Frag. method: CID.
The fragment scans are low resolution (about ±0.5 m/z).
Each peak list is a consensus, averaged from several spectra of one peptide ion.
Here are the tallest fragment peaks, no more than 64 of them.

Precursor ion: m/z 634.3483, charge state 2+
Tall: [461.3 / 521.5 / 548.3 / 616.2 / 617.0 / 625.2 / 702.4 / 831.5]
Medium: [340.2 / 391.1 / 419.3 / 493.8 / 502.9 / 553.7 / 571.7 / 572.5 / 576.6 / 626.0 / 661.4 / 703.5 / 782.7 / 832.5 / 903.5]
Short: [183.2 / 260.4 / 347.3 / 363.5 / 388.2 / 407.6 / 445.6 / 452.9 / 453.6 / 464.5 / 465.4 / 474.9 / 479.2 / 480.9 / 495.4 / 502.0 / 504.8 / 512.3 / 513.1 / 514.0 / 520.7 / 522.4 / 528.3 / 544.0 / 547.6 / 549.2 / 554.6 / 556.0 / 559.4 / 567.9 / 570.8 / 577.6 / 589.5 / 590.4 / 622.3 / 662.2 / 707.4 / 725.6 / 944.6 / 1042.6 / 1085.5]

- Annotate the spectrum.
  y2+ +LK (260.4), y3+ +S (347.3), y4+ +N (461.3), y5+ +Q (589.5), y6+ +L (702.4), y7+ +E (831.5), y8+ +I (944.6), y9++ +P (521.5), y9-H2O++ (512.3), b4-H2O+ (419.3), b5-H2O+ (548.3), b6-H2O+ (661.4), b8-H2O+ (903.5), precursor-H2O++ (625.2), b5-H2O+ isotope (549.2), b6-H2O+ isotope (662.2), y6+ isotope (703.5), y7+ isotope (832.5)

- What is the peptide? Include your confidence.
  EPPIELQNSLK - almost certain